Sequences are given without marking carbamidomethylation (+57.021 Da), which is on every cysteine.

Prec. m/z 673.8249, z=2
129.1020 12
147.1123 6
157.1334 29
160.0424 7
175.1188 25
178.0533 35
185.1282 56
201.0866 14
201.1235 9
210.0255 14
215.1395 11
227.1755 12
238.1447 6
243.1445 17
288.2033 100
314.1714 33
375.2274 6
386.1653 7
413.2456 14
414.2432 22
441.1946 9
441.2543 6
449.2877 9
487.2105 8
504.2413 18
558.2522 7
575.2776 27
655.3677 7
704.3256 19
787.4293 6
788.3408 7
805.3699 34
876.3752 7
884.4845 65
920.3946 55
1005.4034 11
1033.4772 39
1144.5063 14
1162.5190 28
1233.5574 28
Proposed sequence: IAELDTEANNEK
Est. probability: 99%
Formula: C55H91N15O24; Calculated monoisotopic mass: 1345.6361 Da; Precursor error: -0.7 ppm; Explained intensity: 52%; Cleavages seen: 9 of 11; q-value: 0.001; Protein: Chromodomain-helicase-DNA-binding protein 6 (Chd6, A3KFM7); Protein's organism: Mus musculus
Explained peaks:
129.1020 12 y1-H2O+
147.1123 6 y1+
157.1334 29 a2+
160.0424 7 ?
175.1188 25 ?
178.0533 35 ?
185.1282 56 b2+
201.0866 14 int(AE)
201.1235 9 ?
210.0255 14 ?
215.1395 11 ?
227.1755 12 ?
238.1447 6 ?
243.1445 17 ?
288.2033 100 ?
314.1714 33 b3+
375.2274 6 ?
386.1653 7 ?
413.2456 14 ?
414.2432 22 ?
441.1946 9 ?
441.2543 6 ?
449.2877 9 ?
487.2105 8 y4-NH3+
504.2413 18 y4+
558.2522 7 y5-NH3+
575.2776 27 y5+
655.3677 7 ?
704.3256 19 y6+
787.4293 6 ?
788.3408 7 y7-NH3+
805.3699 34 y7+
876.3752 7 ?
884.4845 65 ?
920.3946 55 y8+
1005.4034 11 ?
1033.4772 39 y9+
1144.5063 14 y10-H2O+
1162.5190 28 y10+
1233.5574 28 y11+

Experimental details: Species of origin: Mus musculus. Recorded for this sample: strain: EGFP-SSC cell line; material: spermatogonial stem cell lysate; treatment: H3S10ph peptide bait; time: 48 h differentiation co-culture; extract: biotin-streptavidin peptide pull-down, on-bead digest. Digested with trypsin. Which instrument? Orbitrap Fusion Lumos. Multiply charged fragments may be listed at their singly charged m/z, since the data were charge-deconvoluted.